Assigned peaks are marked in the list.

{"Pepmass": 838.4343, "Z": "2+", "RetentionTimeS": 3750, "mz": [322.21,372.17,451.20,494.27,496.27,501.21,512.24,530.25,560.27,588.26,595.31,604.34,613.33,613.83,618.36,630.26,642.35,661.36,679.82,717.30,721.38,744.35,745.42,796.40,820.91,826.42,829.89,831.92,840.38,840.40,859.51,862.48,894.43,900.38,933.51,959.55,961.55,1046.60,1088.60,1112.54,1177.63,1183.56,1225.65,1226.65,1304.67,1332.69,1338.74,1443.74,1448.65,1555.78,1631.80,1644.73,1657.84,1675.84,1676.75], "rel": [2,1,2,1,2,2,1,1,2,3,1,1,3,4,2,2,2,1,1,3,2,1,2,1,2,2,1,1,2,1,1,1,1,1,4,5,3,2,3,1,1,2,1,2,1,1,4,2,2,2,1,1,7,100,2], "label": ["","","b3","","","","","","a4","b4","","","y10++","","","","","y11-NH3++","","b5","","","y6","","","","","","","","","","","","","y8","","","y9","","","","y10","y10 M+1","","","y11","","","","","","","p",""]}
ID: C(pam)YLHETLETIINR (good, 90%)
Modified residues: propionamide on C1 | Matched intensity: 64% | Bonds covered: 5 of 12

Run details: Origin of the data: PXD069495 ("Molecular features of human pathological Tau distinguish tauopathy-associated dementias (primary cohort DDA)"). organism=Homo sapiens. Sample details: material: cerebral cortex; clinical group: chronic traumatic encephalopathy; extract: sarkosyl-insoluble fraction. The proteins were cleaved with trypsin. Analysis was carried out on timsTOF Pro.